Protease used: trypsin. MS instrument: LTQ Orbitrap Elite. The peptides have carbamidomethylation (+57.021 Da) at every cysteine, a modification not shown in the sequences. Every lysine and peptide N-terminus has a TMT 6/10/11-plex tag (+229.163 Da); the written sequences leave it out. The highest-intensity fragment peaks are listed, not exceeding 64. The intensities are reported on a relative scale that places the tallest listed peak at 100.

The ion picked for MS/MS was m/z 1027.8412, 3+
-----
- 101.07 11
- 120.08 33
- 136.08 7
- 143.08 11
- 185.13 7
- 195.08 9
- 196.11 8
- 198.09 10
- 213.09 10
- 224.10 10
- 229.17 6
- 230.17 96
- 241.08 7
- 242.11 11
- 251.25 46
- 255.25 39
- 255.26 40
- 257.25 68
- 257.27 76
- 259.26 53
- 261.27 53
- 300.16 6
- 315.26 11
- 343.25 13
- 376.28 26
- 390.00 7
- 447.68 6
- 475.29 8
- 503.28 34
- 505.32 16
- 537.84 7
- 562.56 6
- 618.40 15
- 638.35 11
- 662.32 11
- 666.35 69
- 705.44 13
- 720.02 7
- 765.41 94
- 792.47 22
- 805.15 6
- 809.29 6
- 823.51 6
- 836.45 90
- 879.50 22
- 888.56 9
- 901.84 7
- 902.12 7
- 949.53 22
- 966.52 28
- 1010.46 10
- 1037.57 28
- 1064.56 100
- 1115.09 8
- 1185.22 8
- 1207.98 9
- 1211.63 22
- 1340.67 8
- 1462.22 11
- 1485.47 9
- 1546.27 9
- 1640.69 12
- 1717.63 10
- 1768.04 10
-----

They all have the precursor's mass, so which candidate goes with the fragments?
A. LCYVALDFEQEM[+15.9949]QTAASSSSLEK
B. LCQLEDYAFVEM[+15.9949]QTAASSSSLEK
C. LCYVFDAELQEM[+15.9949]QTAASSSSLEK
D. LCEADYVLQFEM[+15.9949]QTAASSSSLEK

Choice A (LCYVALDFEQEM[+15.9949]QTAASSSSLEK). b and y ions matched: 17 for A, 10 for B, 13 for C and 10 for D.

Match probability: 99%
Annotated peaks: 376.28 -> y1, 505.32 -> y2, 618.40 -> y3, 705.44 -> y4, 792.47 -> y5, 879.50 -> y6, 966.52 -> y7, 1037.57 -> y8, 343.25 -> b1, 503.28 -> b2, 666.35 -> b3, 765.41 -> b4, 836.45 -> b5, 949.53 -> b6, 1064.56 -> b7, 1211.63 -> b8, 1340.67 -> b9, 315.26 -> a1, 475.29 -> a2, 638.35 -> a3, 143.08 -> int. AA, 185.13 -> int. AL, 300.16 -> int. ALD, 101.07 -> Q immonium, 120.08 -> F immonium, 136.08 -> Y immonium, 230.17 -> cleaved tag